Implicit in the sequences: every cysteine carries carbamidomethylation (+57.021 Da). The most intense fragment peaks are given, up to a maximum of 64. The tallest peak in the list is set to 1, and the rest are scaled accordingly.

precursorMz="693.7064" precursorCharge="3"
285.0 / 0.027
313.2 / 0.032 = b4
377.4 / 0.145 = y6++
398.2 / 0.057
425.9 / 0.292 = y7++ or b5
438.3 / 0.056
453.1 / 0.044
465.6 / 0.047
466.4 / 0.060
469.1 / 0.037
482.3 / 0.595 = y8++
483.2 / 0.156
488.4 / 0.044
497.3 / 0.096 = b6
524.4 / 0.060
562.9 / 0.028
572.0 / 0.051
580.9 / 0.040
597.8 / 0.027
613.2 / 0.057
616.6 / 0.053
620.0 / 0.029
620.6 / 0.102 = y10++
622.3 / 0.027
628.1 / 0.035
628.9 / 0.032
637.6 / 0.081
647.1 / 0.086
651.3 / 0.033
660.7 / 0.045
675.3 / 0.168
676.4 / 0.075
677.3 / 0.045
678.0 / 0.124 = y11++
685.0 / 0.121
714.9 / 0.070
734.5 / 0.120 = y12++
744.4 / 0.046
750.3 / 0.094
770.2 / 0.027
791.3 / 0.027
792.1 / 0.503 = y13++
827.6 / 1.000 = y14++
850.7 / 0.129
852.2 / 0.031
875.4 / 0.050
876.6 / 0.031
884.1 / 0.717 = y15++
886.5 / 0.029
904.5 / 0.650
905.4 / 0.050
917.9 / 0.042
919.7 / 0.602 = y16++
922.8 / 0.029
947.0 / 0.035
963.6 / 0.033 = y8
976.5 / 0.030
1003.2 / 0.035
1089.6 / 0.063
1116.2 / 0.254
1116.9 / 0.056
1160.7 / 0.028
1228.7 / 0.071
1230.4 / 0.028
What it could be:
- AGIALADLDYIIPHQANQR (prob. 99%)
Formula: C92H147N27O28 | Monoisotopic mass: 2078.0909 Da | Precursor mass error: +3.1 ppm | Backbone bonds with an ion: 9 of 18 | Neutral mass: 2078.097 Da | Residues the ladder does not order: A1-I3, Y10-I11, I12-P13, H14-R19

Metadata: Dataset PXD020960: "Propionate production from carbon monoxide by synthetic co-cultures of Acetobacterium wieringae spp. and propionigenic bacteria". Species listed for the study: Acetobacterium wieringae and Anaerotignum neopropionicum DSM 3847. Recorded for this sample: strain: Acetobacterium wieringae strain JM + Anaerotignum neopropionicum DSM 3847; material: cell pellet; treatment: carbon monoxide with 20 mM acetate; medium: basal medium with 1 mM formate, 0.1 g/L yeast extract, 20 mM acetate, CO/N2/CO2 (50:30:20) headspace; time: day 4; extract: SDS lysate, in-gel trypsin digest; fraction: gel slice 1. The protease used was trypsin. Recorded with CID fragmentation (instrument: LTQ Orbitrap). MS2 resolution: low (0.5 m/z tolerance).